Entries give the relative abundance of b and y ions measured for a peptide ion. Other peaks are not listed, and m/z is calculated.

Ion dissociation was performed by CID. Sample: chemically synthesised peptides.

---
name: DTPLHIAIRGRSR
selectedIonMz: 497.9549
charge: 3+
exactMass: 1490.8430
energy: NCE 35
mz: [209.630, 262.151, 282.642, 339.184, 408.252, 418.252, 431.245, 464.794, 475.274, 509.296, 537.806, 564.278, 615.857, 631.375, 638.391, 659.373, 677.362, 688.915, 744.459, 748.399, 815.496, 861.483, 928.580, 1017.584, 1065.639, 1074.605, 1178.723]
intensity: [0.025, 0.017, 0.008, 0.020, 0.278, 0.038, 0.048, 0.323, 0.066, 0.021, 0.056, 0.112, 0.087, 0.040, 1.000, 0.199, 0.181, 0.121, 0.034, 0.010, 0.103, 0.005, 0.033, 0.001, 0.001, 0.179, 0.001]
annotation: ["y3^2+", "y2", "b5^2+", "b6^2+", "y7^2+", "y3", "b8^2+", "y8^2+", "y4", "b9^2+", "b10^2+", "b5", "b11^2+", "y5", "y11^2+", "b12^2+", "b6", "y12^2+", "y6", "b7", "y7", "b8", "y8", "b9", "y9", "b10", "y10"]

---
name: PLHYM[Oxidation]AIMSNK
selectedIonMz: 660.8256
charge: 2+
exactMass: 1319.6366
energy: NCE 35
mz: [211.144, 261.156, 332.178, 348.188, 348.203, 365.173, 405.696, 479.228, 487.228, 487.235, 511.266, 555.757, 592.312, 612.299, 663.349, 729.339, 810.385, 842.423, 973.448, 973.463, 1060.495, 1110.507, 1174.538]
intensity: [0.015, 0.077, 0.053, 0.252, 0.252, 0.005, 0.142, 0.170, 0.035, 0.035, 0.074, 1.000, 0.077, 0.178, 0.005, 0.065, 0.135, 0.197, 0.498, 0.498, 0.123, 0.138, 0.099]
annotation: ["b2", "y2", "y6^2+", "y3", "b3", "b6^2+", "y7^2+", "y4", "y8^2+", "b8^2+", "b4", "y9^2+", "y5", "y10^2+", "y6", "b6", "y7", "b7", "y8", "b8", "b9", "y9", "b10"]

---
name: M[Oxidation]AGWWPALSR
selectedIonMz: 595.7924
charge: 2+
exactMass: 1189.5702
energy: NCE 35
mz: [175.119, 219.080, 262.151, 272.166, 276.101, 365.206, 375.235, 446.272, 458.245, 462.181, 522.275, 543.325, 648.260, 729.404, 745.313, 816.350, 915.484, 929.434, 972.505, 1016.466, 1043.542]
intensity: [0.017, 0.140, 0.083, 0.015, 0.106, 0.014, 0.049, 0.064, 0.020, 0.319, 0.013, 1.000, 0.398, 0.847, 0.025, 0.022, 0.182, 0.094, 0.221, 0.032, 0.029]
annotation: ["y1", "b2", "y2", "y5^2+", "b3", "y6^2+", "y3", "y4", "y7^2+", "b4", "y9^2+", "y5", "b5", "y6", "b6", "b7", "y7", "b8", "y8", "b9", "y9"]

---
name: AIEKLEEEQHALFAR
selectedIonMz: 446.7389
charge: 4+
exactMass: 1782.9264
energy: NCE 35
mz: [175.119, 185.128, 197.116, 246.156, 278.179, 289.176, 314.171, 324.507, 342.700, 357.706, 367.521, 393.224, 403.203, 407.221, 421.735, 442.266, 448.230, 464.577, 471.743, 486.257, 490.928, 506.309, 513.600, 533.942, 537.279, 550.778, 555.350, 571.637, 577.346, 604.301, 615.299, 639.820, 671.841, 684.393, 696.362, 714.405, 735.889, 769.896, 800.410, 805.415, 813.435, 1070.536]
intensity: [0.002, 0.038, 0.001, 0.004, 0.001, 0.001, 0.002, 0.001, 0.003, 0.003, 0.001, 0.007, 0.006, 0.003, 0.007, 0.001, 0.001, 0.002, 0.003, 0.012, 0.029, 0.008, 0.001, 1.000, 0.002, 0.016, 0.004, 0.095, 0.006, 0.007, 0.008, 0.002, 0.016, 0.001, 0.001, 0.001, 0.001, 0.001, 0.001, 0.001, 0.001, 0.001]
annotation: ["y1", "b2", "y3^2+", "y2", "b5^2+", "y5^2+", "b3", "y8^3+", "b6^2+", "y6^2+", "y9^3+", "y3", "b10^3+", "b7^2+", "y7^2+", "b4", "y11^3+", "b12^3+", "b8^2+", "y8^2+", "y12^3+", "y4", "b13^3+", "y13^3+", "b14^3+", "y9^2+", "b5", "y14^3+", "y5", "b10^2+", "y10^2+", "b11^2+", "y11^2+", "b6", "b12^2+", "y6", "y12^2+", "b13^2+", "y13^2+", "b14^2+", "b7", "b9"]

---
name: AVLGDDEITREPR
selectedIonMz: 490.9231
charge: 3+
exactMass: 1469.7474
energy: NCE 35
mz: [171.113, 175.119, 201.111, 272.172, 279.161, 284.197, 329.685, 341.218, 386.227, 401.214, 450.749, 456.245, 508.262, 535.777, 557.315, 565.775, 571.272, 594.286, 600.299, 648.825, 658.363, 700.315, 700.362, 771.447, 813.399, 900.490, 914.447, 1070.548]
intensity: [0.210, 0.003, 0.002, 0.041, 0.002, 0.077, 0.005, 0.012, 0.006, 0.003, 0.019, 0.012, 0.029, 0.005, 0.001, 0.091, 0.003, 1.000, 0.024, 0.002, 0.002, 0.017, 0.017, 0.001, 0.001, 0.001, 0.001, 0.001]
annotation: ["b2", "y1", "y3^2+", "y2", "y4^2+", "b3", "y5^2+", "b4", "y6^2+", "y3", "y7^2+", "b5", "y8^2+", "b10^2+", "y4", "y9^2+", "b6", "y10^2+", "b11^2+", "b12^2+", "y5", "b7", "y12^2+", "y6", "b8", "y7", "b9", "b10"]

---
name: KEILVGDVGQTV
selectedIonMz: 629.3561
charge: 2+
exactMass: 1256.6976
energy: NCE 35
mz: [219.134, 258.145, 347.193, 371.229, 378.219, 404.214, 456.263, 484.313, 503.282, 520.293, 570.817, 583.381, 618.309, 640.403, 675.331, 755.430, 774.399, 854.498, 887.483, 911.520, 1000.567, 1039.578, 1129.610, 1140.626]
intensity: [0.104, 0.027, 0.016, 0.128, 0.001, 0.032, 0.007, 0.210, 0.116, 0.035, 0.478, 1.000, 0.022, 0.049, 0.710, 0.157, 0.192, 0.267, 0.154, 0.050, 0.024, 0.302, 0.001, 0.015]
annotation: ["y2", "b2", "y3", "b3", "b7^2+", "y4", "b9^2+", "b4", "y5", "b10^2+", "b11^2+", "b5", "y6", "b6", "y7", "b7", "y8", "b8", "y9", "b9", "y10", "b10", "y11", "b11"]

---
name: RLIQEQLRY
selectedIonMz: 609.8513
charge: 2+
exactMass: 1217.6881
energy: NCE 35
mz: [182.081, 256.171, 270.192, 290.166, 338.182, 383.277, 384.722, 418.717, 441.264, 451.266, 475.259, 511.335, 579.325, 640.378, 708.367, 768.436, 836.426, 881.520, 949.510, 1037.621, 1062.594]
intensity: [0.054, 0.014, 0.107, 0.001, 0.098, 0.334, 0.085, 0.008, 0.046, 0.101, 0.030, 0.804, 0.855, 1.000, 0.138, 0.799, 0.289, 0.652, 0.419, 0.023, 0.397]
annotation: ["y1", "b4^2+", "b2", "y4^2+", "y2", "b3", "b6^2+", "y6^2+", "b7^2+", "y3", "y7^2+", "b4", "y4", "b5", "y5", "b6", "y6", "b7", "y7", "b8", "y8"]